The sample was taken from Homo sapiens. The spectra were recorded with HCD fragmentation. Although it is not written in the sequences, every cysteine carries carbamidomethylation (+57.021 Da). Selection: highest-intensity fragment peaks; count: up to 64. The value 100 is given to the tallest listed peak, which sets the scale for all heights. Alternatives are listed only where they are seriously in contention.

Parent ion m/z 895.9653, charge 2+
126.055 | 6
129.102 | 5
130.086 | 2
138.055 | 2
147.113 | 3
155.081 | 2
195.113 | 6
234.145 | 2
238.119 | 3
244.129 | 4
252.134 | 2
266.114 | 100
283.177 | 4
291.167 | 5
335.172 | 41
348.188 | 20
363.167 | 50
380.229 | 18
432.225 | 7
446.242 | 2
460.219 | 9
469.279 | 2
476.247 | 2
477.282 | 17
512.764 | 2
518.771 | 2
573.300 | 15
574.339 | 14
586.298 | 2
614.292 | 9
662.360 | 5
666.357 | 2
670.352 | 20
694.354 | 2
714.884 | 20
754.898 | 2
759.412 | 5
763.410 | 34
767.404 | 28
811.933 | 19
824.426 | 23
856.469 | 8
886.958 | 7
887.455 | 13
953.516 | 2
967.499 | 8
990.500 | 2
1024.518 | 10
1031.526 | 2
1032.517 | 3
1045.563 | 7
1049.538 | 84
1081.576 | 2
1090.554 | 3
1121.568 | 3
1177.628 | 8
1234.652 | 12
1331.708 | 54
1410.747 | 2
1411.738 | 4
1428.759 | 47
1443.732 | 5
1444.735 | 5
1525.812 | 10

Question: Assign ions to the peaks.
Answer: 147.113 [y1 +K]; 234.145 [y2 +S]; 291.167 [y3 +G]; 348.188 [y4 +G]; 476.247 [y5 +Q]; 573.300 [y6 +P]; 670.352 [y7 +P]; 767.404 [y8 +P]; 824.426 [y9 +G]; 1049.538 [y11 +PQ]; 1177.628 [y12 +K]; 1234.652 [y13 +G]; 1331.708 [y14 +P]; 666.357 [y14++]; 1428.759 [y15 +P]; 714.884 [y15++]; 1525.812 [y16 +P]; 763.410 [y16++]; 811.933 [y17++ +P]; 266.114 [b3 +(-17.03)-QGP]; 363.167 [b4 +P]; 460.219 [b5 +P]; 614.292 [b7 +PG]; 967.499 [b10 +KPQ]; 1024.518 [b11 +G]; 512.764 [b11++]; 1121.568 [b12 +P]; 1443.732 [b15 +PPQ]; 129.102 [y1-H2O]; 130.086 [y1-NH3]; 1031.526 [y11-H2O]; 1032.517 [y11-NH3]; 1410.747 [y15-H2O]; 1411.738 [y15-NH3]; 754.898 [y16-NH3++]; 238.119 [a3]; 335.172 [a4]; 432.225 [a5]; 586.298 [a7]; 886.958 [precursor-H2O++]; 887.455 [precursor-NH3++]; 155.081 [GP internal]; 195.113 [PP internal]; 252.134 [GPP internal]; 283.177 [PGK internal]; 380.229 [PPGK internal]; 446.242 [PPPPG internal]; 477.282 [PPPGK internal]; 1444.735 [b15 isotope]

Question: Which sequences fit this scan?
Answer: (-17.03)-QGPPPPGKPQGPPPQGGSK [99%]

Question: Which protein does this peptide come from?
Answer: Basic salivary proline-rich protein 2 (PRB2, P02812), residues 275 to 293.

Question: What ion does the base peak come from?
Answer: The peak at m/z 266.114 is assigned to b3, which represents the first 3 residues (QGP), charge 1+.